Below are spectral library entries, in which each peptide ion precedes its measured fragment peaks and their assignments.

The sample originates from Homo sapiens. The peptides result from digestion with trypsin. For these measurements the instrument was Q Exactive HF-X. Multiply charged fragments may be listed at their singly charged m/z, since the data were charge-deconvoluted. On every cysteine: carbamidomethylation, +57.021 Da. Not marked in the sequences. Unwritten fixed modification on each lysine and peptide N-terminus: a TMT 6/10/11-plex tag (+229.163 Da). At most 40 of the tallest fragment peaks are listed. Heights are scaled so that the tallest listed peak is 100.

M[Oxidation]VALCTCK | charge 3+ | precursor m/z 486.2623
1564.902; 7
1554.908; 7
1467.876; 30
1332.811; 18
1304.814; 21
1059.713; 8
1053.525; 12
990.511; 11
751.463; 21
749.454; 15
748.459; 7
637.354; 11 y3
558.383; 7
547.313; 21 b3
536.307; 12 y2
483.312; 15 b3-CH4SO
476.274; 17 b2
473.330; 27
456.266; 6
454.296; 42
453.795; 36
420.281; 8
377.206; 10 b1
376.276; 68 y1
367.229; 10
345.197; 6
301.207; 13
273.212; 10
272.171; 7
248.181; 14
237.168; 11
230.170; 100 tag ion
224.643; 10
213.749; 20
175.119; 15
159.092; 7
136.076; 24
133.043; 11 C(cam) immonium
110.071; 32
102.055; 20
Certainty: 99%

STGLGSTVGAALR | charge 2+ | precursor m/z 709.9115
1418.815; 100 prec
1400.807; 5
1374.788; 4
1263.697; 18
1260.687; 18
1243.668; 2
1189.655; 4
1131.620; 3 b11
1102.623; 5 y12
1060.584; 4 b10
1001.574; 4 y11
989.547; 5 b9
833.458; 4 b7
831.466; 3 y9
815.445; 3 b7-H2O
732.410; 2 b6
648.353; 2
588.355; 3 b4
529.319; 2
475.272; 2 b3
457.761; 2
418.249; 2 b2
416.234; 8 y9^2
408.227; 2
376.276; 4
317.202; 4 b1
301.207; 2
289.207; 2 a1
271.177; 2 y2-NH3
248.180; 3
230.170; 25 tag ion
188.160; 2
186.153; 2
176.160; 2
175.119; 16 y1
158.092; 3 y1-NH3
155.081; 3
136.076; 2
120.081; 2
110.071; 4
Certainty: 99%

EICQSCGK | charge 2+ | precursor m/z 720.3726
1439.745; 99 prec
1284.622; 42
1281.626; 3
1266.609; 6
1081.535; 4 y7
968.450; 7 y6
808.420; 5 y5
760.386; 4 b4
711.865; 3 prec-NH3^2
702.435; 17
690.436; 5
685.409; 10
680.361; 7 y4
663.424; 3
632.328; 5 b3
593.328; 5 y3
565.328; 8
564.320; 4
562.319; 5
550.340; 70
532.329; 5
491.282; 3
472.296; 7 b2
463.308; 49
445.299; 3
433.297; 4 y2
376.276; 50 y1
359.213; 19 b1
331.218; 6 a1
330.270; 4
313.243; 3
248.181; 3
230.170; 100 tag ion
213.878; 8
213.869; 2
186.153; 3
175.156; 3
173.150; 7
171.113; 3
143.118; 3
Certainty: 99%

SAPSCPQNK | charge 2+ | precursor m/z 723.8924
1447.780; 100
1430.755; 5
1292.663; 29
1289.656; 4
1274.640; 5
1218.617; 4
1131.585; 5
1090.522; 1
1073.499; 2
1071.507; 3 b8
1060.549; 20
1059.547; 2 y7
1043.519; 2 a8
963.496; 2
904.428; 2
876.463; 3
875.463; 2 y5
733.358; 4
732.355; 4 b5
715.430; 24 y4
715.388; 2
704.360; 7 a5
701.884; 1
572.325; 2 b4
560.315; 3
490.319; 7 y2
388.240; 22 b2
376.276; 7 y1
370.229; 2 b2-H2O
360.245; 12 a2
358.720; 1
345.123; 1 PSC internal
317.203; 20 b1
289.208; 4 a1
248.181; 1
230.170; 31 tag ion
186.153; 2
173.150; 2
152.057; 2
136.062; 4
Certainty: 99%